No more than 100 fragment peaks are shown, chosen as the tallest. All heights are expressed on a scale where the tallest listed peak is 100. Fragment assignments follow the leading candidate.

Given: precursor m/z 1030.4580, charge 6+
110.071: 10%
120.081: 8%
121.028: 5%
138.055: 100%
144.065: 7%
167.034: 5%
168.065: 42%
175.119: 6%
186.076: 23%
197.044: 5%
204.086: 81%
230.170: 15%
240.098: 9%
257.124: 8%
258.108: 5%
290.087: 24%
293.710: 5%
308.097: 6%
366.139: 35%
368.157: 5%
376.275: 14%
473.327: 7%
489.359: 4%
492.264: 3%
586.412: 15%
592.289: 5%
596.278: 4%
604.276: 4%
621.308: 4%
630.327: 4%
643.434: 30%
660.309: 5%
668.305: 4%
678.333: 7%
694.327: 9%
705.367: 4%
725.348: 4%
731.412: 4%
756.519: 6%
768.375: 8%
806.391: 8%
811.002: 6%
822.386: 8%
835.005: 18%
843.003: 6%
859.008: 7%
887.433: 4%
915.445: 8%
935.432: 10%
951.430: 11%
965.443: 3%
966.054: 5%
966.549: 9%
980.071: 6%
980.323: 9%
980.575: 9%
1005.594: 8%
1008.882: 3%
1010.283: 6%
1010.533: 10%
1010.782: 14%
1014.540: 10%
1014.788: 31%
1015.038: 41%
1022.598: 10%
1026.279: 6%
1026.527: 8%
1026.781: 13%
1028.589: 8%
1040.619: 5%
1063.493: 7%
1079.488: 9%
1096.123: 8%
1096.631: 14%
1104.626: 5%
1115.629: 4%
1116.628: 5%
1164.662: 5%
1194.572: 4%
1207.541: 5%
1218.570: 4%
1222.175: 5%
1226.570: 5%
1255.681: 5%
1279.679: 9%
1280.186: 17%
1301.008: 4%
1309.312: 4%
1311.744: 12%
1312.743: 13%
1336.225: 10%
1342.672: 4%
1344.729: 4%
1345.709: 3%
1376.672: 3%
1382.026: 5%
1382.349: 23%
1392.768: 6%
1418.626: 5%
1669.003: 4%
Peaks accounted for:
120.08,imm(F)
138.06,ox HexNAc fragment
144.07,ox HexNAc fragment
168.07,ox HexNAc-2H2O
186.08,ox HexNAc-H2O
204.09,ox HexNAc
230.17,tag ion
290.09,ox NeuGc-H2O
293.71,y3++
308.10,ox NeuGc
366.14,ox HexHexNAc
376.28,y1+
489.36,y2+
492.26,b2+
586.41,y3+
621.31,b3+
643.43,y4+
756.52,y5+
768.38,b4+
806.39,Y5^6
915.45,b5+
1382.03,Y1+++
1382.35,Y1+++ iso1
1418.63,b10+
Proposed peptide: (tmt)-FDEFFSQGC(cam)APGYEK(tmt)N(HexNAc4Hex5NeuGc2)STLC(cam)DLC(cam)IGPLK(tmt)
Posterior probability: 90%
Chemical formula: C251[13C]12H409N44[15N]3O115S3; Calculated mass: 6176.7077 Da; Precursor mass error: -0.5 ppm; Matched intensity: 45%; Observed mass: 6176.704 Da; Order taken from the database: F1-D2, S6-A10, P11-C23

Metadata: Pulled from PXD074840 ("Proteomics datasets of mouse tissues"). Sample: Mus musculus. Proteolytic enzyme: trypsin. Instrument and fragmentation method: Orbitrap Exploris 240, HCD.